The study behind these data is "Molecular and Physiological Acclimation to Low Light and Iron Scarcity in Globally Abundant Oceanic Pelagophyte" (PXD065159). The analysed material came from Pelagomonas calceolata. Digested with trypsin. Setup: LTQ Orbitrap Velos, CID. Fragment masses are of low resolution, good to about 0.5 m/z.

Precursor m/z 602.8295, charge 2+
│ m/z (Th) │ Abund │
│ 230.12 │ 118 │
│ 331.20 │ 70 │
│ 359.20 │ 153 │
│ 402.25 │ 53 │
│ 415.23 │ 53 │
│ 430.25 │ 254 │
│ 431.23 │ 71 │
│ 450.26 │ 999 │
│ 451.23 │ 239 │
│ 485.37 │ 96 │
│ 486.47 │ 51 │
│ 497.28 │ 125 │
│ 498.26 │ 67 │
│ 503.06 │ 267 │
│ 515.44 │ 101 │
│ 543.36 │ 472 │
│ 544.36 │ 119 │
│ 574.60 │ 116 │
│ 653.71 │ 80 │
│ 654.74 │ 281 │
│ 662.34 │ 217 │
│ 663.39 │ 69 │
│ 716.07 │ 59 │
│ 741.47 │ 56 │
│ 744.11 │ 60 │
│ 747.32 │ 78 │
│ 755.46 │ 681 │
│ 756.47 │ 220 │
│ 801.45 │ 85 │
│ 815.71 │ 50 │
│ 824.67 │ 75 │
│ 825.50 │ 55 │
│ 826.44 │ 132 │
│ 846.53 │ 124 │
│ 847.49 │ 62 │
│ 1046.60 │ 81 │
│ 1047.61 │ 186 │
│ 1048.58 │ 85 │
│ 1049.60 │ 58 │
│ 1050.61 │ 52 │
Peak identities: 450.26 y4, 662.34 y6, 846.53 y8, 359.20 b1, 430.25 b2, 543.36 b3, 755.46 b5, 826.44 b6, 331.20 a1, 402.25 a2, 515.44 a3, 431.23 b2 iso1, 451.23 y4 iso1, 544.36 b3 iso1, 663.39 y6 iso1, 756.47 b5 iso1, 847.49 y8 iso1
Top candidate: (tmt)-EAIPDAFGR (99%)
Modified residues: a TMT 6/10/11-plex tag on the N-terminus
Calculated monoisotopic mass: 1203.6451 Da
Error: -0.5 ppm
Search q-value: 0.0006
Protein: DNA topoisomerase VI subunit B transducer domain-containing protein (PECAL_3P25470, A0A8J2SQN5)
Residues: 118-126
Measured neutral mass: 1203.644 Da